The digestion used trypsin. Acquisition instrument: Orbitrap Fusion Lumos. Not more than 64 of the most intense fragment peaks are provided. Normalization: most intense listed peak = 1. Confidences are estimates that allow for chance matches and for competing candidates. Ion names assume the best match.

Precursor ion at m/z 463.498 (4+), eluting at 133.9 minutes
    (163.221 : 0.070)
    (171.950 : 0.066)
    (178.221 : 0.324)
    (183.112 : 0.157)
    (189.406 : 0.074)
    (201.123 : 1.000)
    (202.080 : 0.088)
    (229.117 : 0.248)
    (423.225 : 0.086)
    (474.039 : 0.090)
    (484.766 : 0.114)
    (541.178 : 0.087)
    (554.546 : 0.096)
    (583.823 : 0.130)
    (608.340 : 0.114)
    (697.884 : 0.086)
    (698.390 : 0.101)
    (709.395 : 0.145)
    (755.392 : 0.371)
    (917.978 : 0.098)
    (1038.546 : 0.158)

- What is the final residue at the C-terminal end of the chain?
  That is lysine (K).

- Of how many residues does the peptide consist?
  A total of 16 residues.

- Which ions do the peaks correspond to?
  y3 +FEK	423.23
y5 +GK	608.34
y6 +T	709.40
y9 +SEL	1038.55
y10²⁺ +K	583.82
y12²⁺ +DL	697.88
y13²⁺ +D	755.39
b2 +DL	229.12
a2	201.12
y12²⁺ iso1	698.39

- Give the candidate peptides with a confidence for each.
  {"DLLDDLKSELTGKFEK": "99%"}